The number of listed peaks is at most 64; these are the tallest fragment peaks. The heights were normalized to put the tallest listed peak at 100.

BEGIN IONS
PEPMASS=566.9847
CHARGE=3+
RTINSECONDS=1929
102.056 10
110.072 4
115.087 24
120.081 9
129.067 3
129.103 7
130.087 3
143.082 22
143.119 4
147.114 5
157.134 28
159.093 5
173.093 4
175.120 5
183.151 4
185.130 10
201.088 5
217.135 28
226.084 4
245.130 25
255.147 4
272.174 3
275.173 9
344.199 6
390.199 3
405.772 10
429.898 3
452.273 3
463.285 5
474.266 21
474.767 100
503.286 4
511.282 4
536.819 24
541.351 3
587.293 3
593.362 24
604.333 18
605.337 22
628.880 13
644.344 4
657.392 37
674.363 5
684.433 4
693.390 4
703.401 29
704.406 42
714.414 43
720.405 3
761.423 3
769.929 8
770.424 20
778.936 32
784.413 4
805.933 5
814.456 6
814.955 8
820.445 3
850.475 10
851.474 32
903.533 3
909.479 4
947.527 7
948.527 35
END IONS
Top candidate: AAENGALFDRLGIVPR 99%
Molecular formula: C75H123N23O22; Calculated mass: 1697.9213 Da; Error: +6.4 ppm; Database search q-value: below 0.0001; Protein: Class I SAM-dependent methyltransferase (C3Y92_12390, A0A4P6HRP2); Location: 27-42; Precursor neutral mass: 1697.932 Da; Residues the ladder does not order: R10-L11, G12-V14
Peaks accounted for: y13++ 714.414, y12++ 657.392, y14++ 778.936, y9++ 536.819, a2 115.087, y10++ 593.362, b2 143.082, y14-NH3++ 770.424, y11++ 628.880, imm. E 102.056, y7++ 405.772, imm. F 120.081, y14-H2O++ 769.929, y15++ M+1 814.955, y15++ 814.456, y1 175.120, y8++ 463.285, y2-NH3 255.147, y2 272.174, y5 541.351
Likely co-fragmented peptide: ALPFVTIDGAK/2 at m/z 566.33, with y1 147.114, b2 185.130, y3 275.173, y4 390.199, y5 503.286, y6 604.333, y7 703.401, y8 850.475, y9 947.527

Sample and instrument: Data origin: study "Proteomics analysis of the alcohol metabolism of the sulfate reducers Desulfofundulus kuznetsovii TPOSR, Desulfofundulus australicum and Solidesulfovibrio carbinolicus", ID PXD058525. Conditions of this sample: material: cells; genotype: wild type; treatment: electron donor: methanol; dose: 20 mM; medium: sulfate basal medium with cobalt and vitamin B12; time: mid-exponential phase. The protease used was trypsin. Fragmentation: HCD; instrument: Orbitrap Exploris 480.